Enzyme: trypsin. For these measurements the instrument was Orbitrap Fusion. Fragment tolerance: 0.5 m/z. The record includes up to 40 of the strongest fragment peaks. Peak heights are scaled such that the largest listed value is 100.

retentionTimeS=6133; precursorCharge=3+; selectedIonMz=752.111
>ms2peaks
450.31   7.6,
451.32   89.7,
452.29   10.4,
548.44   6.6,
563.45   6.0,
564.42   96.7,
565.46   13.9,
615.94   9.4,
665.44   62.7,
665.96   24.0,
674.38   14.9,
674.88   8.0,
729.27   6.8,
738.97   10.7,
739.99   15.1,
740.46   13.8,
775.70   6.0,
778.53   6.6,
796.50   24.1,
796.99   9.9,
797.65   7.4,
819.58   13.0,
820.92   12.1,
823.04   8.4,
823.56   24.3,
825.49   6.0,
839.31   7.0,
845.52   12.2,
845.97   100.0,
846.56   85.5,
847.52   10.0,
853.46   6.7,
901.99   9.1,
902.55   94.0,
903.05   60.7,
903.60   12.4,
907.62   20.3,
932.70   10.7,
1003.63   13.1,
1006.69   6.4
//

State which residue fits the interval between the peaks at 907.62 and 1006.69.
Delta = 99.07; match: valine (V) (residue mass 99.07).

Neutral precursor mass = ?
The expression (m/z − 1.00728) × 3 evaluates to 2253.311 Da.

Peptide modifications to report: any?
Yes, it has a TMTpro tag on the N-terminus and a TMTpro tag on K16.

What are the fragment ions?
451.32 -> y_1 +K(tmtpro) | 564.42 -> y_2 +L | 778.53 -> y_4 +DV | 907.62 -> y_5 +E | 1006.69 -> y_6 +V | 819.58 -> b_5 | 932.70 -> b_6 +L | 1003.63 -> b_7 +A | 674.38 -> b_11++ | 738.97 -> b_12++ +E | 796.50 -> b_13++ +D | 845.97 -> b_14++ +V | 902.55 -> b_15++ +L | 615.94 -> b_10-H2O++ | 665.44 -> b_11-H2O++ | 452.29 -> y_1 iso1 | 565.46 -> y_2 iso1

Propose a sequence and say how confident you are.
(tmtpro)-QSISVLAGSTVEDVLK(tmtpro)
Confidence in the match: 99%

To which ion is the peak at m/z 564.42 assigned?
Ion y_2 is the peak at m/z 564.42: the last 2 residues (LK), charge 1+.